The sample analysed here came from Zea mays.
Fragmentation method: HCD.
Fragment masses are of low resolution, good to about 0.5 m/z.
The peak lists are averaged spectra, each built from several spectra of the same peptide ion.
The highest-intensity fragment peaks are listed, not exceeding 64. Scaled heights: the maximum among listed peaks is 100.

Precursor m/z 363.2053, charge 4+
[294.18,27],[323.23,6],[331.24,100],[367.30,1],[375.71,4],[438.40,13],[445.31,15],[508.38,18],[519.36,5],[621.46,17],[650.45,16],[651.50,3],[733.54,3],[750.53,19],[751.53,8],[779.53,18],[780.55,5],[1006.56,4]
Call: RHLELEPMIVGR (prob. 0.90)
Modified residues: none
Calculated monoisotopic mass: 1448.7922 Da
Intensity explained: 65%
Residues whose order the peaks leave open: R1-H2, L3-P7, V10-R12
Fragment assignments:
294.18,b2
331.24,y3
438.40,b7²⁺
508.38,a4
519.36,b4-NH3
621.46,a5
1006.56,b8